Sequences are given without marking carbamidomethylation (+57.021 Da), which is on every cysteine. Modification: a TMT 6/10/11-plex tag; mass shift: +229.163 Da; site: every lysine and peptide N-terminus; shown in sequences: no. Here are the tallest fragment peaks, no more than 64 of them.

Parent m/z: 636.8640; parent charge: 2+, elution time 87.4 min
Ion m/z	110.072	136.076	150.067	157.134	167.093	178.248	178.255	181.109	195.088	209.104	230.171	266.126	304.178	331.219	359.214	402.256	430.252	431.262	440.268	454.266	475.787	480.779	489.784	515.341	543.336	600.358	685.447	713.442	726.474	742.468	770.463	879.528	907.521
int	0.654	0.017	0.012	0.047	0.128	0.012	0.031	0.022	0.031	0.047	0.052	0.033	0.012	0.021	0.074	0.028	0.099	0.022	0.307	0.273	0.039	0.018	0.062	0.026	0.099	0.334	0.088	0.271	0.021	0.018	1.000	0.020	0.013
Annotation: b(1) +E (359.214) | b(2) +A (430.252) | b(3) +L (543.336) | b(4) +G (600.358) | b(5) +L (713.442) | b(6) +G (770.463) | b(7) +H (907.521) | b(7)^2 (454.266) | b(8)^2 +A (489.784) | b(8)-H2O^2 (480.779) | a(1) (331.219) | a(2) (402.256) | a(3) (515.341) | a(5) (685.447) | a(6) (742.468) | a(7) (879.528) | internal GH-CO (167.093) | internal HA-CO (181.109) | internal GH (195.088) | internal HA (209.104) | internal GHA (266.126) | H immonium (110.072) | Y immonium (136.076) | tag ion (230.171)
Peptide matches: {"EALGLGHAIY": 0.99}
Formula: C56[13C]4H94N13[15N]O16; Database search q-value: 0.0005; From protein: UTP--glucose-1-phosphate uridylyltransferase (Dhaf_4514, B8FWL7); Taxon: Desulfitobacterium hafniense; Termini: one end was not made by the enzyme; Order not shown by the fragments: I9-Y10

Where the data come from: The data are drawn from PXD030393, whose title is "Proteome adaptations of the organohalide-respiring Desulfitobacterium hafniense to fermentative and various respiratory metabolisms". Species: Desulfitobacterium hafniense DCB-2. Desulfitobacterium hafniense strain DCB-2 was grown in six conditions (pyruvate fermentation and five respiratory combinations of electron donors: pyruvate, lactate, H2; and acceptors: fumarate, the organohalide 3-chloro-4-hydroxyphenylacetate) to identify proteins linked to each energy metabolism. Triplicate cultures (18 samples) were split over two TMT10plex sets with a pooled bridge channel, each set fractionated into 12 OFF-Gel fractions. Experimental condition: strain: DCB-2; material: cells; extract: OFF-Gel peptide fraction; fraction: 04. Proteins were subjected to digestion with trypsin. Instrument = Orbitrap Fusion Lumos; fragmentation = HCD.